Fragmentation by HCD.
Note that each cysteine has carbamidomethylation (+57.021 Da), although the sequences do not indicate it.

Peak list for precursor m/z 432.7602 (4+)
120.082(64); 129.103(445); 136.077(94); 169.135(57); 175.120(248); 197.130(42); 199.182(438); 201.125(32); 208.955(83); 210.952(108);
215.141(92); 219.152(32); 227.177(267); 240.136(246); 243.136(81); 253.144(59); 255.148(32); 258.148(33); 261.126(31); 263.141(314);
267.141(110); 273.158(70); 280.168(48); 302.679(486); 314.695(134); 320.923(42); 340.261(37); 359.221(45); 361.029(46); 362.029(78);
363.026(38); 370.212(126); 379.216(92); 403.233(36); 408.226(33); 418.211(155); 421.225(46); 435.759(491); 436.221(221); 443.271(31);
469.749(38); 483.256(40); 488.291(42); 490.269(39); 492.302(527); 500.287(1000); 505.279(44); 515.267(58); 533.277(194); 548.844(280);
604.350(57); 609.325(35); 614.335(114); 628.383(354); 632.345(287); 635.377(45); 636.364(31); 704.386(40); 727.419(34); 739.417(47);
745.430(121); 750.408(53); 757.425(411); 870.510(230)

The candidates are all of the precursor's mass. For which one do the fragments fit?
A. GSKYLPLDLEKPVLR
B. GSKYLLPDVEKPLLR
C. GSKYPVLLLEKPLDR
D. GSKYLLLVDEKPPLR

Candidate C, GSKYPVLLLEKPLDR. In terms of matched b and y ions, the counts are 3 for A, 3 for B, 18 for C and 3 for D.

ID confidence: very high
Ions assigned: 136.08 [Imm-Y], 169.14 [internal PV-CO], 175.12 [y1], 197.13 [internal PV], 199.18 [internal LL-CO], 215.14 [internal LE-CO], 227.18 [internal LL], 240.14 [internal EK-H2O], 243.14 [internal LE], 253.14 [y6+++], 255.15 [b3-H2O], 258.15 [internal EK], 261.13 [internal YP], 267.14 [b5++], 273.16 [b3], 314.70 [y5++], 340.26 [internal LLL], 370.21 [y6-H2O++], 379.22 [y6++], 403.23 [y3], 408.23 [a4], 418.21 [b4-H2O], 435.76 [y7++], 436.22 [b4], 483.26 [y4-NH3], 488.29 [internal KYPV], 492.30 [y8++], 500.29 [y4], 505.28 [a5], 515.27 [b5-H2O], 533.28 [b5], 548.84 [y9++], 604.35 [a6], 614.34 [b6-H2O], 628.38 [y5], 632.35 [b6], 727.42 [b7-H2O], 739.42 [y6-H2O], 745.43 [b7], 757.43 [y6], 870.51 [y7]